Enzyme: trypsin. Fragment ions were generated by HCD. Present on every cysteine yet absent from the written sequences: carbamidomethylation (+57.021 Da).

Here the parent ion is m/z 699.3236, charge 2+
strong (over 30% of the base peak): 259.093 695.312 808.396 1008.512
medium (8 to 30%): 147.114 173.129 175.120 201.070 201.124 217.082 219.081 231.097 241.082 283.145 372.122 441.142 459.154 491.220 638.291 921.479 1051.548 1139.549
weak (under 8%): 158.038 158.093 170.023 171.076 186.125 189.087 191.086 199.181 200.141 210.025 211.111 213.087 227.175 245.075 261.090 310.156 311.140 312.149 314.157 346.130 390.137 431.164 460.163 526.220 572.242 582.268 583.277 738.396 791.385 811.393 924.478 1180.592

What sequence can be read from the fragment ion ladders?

The precursor, m/z 699.3236 with charge state 2+, has neutral mass 1396.633 Da.

y ladder from the C-terminus, baseline water + proton = 19.018:
y1 175.120: +156.102 = R
y ion 491.220: +316.100 = an open gap
y ion 638.291: +147.071 = F
y ion 695.312: +57.021 = G
y ion 808.396: +113.084 = L/I
y ion 921.479: +113.083 = L/I
y ion 1008.512: +87.033 = S
y ion 1139.549: +131.037 = M
The last y ion falls 258.09 short of MH+, which corresponds to tentatively E + E

b ladder from the N-terminus, baseline proton = 1.007:
b2 259.093: +258.086 = tentatively E + E
b3 390.137: +131.044 = M

The steps fix [258.086]MSLLGF[316.100]R, where a mass stands for residues that they leave open. Mass does not tell L from I, so L stands for either.

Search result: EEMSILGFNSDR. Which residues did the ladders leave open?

258.086 = EE (calculated 258.085)
316.100 = NSD (calculated 316.102)
Calculated mass 1396.629 Da; observed 1396.633 Da.

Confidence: 99%
Identified fragments: 158.093 is y1-NH3 | 173.129 is int. SI-CO | 175.120 is y1 | 191.086 is int. MS-CO | 199.181 is int. IL-CO | 201.070 is int. MS-H2O | 201.124 is int. SI | 219.081 is int. MS | 227.175 is int. IL | 231.097 is a2 | 241.082 is b2-H2O | 259.093 is b2 | 261.090 is int. EM | 372.122 is b3-H2O | 390.137 is b3 | 459.154 is b4-H2O | 491.220 is y4 | 572.242 is b5-H2O | 638.291 is y5 | 695.312 is y6 | 808.396 is y7 | 921.479 is y8 | 1008.512 is y9 | 1139.549 is y10